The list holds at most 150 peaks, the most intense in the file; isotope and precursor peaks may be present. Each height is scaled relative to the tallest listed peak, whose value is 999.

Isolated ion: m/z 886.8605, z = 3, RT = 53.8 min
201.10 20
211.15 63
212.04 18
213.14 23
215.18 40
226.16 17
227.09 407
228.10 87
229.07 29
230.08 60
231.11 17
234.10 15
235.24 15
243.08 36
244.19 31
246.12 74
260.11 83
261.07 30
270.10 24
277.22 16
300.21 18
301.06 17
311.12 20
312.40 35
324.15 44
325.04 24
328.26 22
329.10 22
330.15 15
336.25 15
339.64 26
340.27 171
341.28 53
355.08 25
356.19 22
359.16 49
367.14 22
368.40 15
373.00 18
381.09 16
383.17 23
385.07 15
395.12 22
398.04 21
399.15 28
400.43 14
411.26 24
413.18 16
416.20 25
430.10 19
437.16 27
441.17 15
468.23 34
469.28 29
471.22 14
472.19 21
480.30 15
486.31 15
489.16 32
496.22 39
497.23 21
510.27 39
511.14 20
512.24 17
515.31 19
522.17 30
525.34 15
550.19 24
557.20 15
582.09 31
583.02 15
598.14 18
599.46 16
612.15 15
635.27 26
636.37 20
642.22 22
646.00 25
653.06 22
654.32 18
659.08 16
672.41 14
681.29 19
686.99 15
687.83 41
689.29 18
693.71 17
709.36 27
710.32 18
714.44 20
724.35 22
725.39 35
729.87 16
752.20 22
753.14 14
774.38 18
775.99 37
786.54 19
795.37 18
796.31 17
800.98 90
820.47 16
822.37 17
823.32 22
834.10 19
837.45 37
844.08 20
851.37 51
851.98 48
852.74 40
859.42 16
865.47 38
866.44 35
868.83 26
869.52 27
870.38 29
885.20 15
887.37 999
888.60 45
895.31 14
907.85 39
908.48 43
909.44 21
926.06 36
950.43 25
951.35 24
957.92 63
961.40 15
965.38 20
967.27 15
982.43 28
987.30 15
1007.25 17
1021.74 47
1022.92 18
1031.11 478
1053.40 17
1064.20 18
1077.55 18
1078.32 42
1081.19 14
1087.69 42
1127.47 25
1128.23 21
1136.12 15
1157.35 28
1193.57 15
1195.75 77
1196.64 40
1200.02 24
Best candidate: MKPEIPLLADNKIPIRDELLLVK (confidence 99%)
Formula: C122H212N30O33S | Monoisotopic mass: 2657.5554 Da | Precursor mass error: +1.6 ppm | Explained intensity: 16% | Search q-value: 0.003 | Species: Bacillus subtilis | Neutral mass: 2657.560 Da | Stretches of unproven order: M1-K2, P3-I5, P6-I13, P14-D17, E18-L20, V22-K23
Marked peaks: 246.12 [y2]; 260.11 [b2]; 359.16 [y3]; 687.83 [y18+++]; 714.44 [y6]; 1021.74 [y18-H2O++]; 1031.11 [y18++]; 1078.32 [y19-H2O++]; 1195.75 [y10]; 1196.64 [y10 13C]

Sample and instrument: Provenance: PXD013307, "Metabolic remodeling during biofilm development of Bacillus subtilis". Derived from Bacillus subtilis subsp. subtilis NCIB 3610 = ATCC 6051 = DSM 10. Digestion was done with trypsin. Fragmentation = HCD. Fragment m/z values are accurate only to about 0.5.